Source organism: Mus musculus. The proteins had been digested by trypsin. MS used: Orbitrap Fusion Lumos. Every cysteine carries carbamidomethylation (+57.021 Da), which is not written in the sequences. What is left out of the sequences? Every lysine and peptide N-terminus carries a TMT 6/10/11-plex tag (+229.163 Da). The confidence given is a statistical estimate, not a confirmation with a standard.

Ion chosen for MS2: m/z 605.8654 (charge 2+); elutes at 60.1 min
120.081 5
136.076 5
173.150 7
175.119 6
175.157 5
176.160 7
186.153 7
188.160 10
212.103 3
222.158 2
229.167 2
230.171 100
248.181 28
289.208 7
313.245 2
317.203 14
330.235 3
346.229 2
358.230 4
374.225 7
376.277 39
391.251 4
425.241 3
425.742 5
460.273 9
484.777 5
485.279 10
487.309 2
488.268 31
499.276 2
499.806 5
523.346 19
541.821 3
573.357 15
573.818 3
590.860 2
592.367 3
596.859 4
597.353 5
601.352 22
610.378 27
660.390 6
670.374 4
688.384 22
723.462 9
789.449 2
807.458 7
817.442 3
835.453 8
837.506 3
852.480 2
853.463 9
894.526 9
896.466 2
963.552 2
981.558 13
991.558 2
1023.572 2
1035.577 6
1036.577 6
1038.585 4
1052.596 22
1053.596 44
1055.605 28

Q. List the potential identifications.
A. SGNLSFK - firm

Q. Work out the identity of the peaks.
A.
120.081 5 immonium F
136.076 5 n/a
173.150 7 n/a
175.119 6 n/a
175.157 5 n/a
176.160 7 n/a
186.153 7 n/a
188.160 10 n/a
212.103 3 n/a
222.158 2 n/a
229.167 2 n/a
230.171 100 cleaved tag
248.181 28 n/a
289.208 7 a1
313.245 2 n/a
317.203 14 b1
330.235 3 n/a
346.229 2 a2
358.230 4 n/a
374.225 7 b2
376.277 39 y1
391.251 4 n/a
425.241 3 n/a
425.742 5 n/a
460.273 9 a3
484.777 5 n/a
485.279 10 n/a
487.309 2 n/a
488.268 31 b3
499.276 2 n/a
499.806 5 n/a
523.346 19 y2
541.821 3 n/a
573.357 15 a4
573.818 3 n/a
590.860 2 n/a
592.367 3 y3-H2O
596.859 4 precursor-H2O^2
597.353 5 precursor-NH3^2
601.352 22 b4
610.378 27 y3
660.390 6 a5
670.374 4 b5-H2O
688.384 22 b5
723.462 9 y4
789.449 2 n/a
807.458 7 a6
817.442 3 b6-H2O
835.453 8 b6
837.506 3 y5
852.480 2 n/a
853.463 9 n/a
894.526 9 y6
896.466 2 n/a
963.552 2 n/a
981.558 13 n/a
991.558 2 n/a
1023.572 2 n/a
1035.577 6 n/a
1036.577 6 n/a
1038.585 4 n/a
1052.596 22 n/a
1053.596 44 n/a
1055.605 28 n/a

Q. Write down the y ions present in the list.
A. y1, y2, y3, y4, y5 and y6.

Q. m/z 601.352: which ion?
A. At m/z 601.352 the ion is b4, which denotes the first 4 residues (SGNL), charge 1+.

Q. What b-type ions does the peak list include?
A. b1, b2, b3, b4, b5 and b6.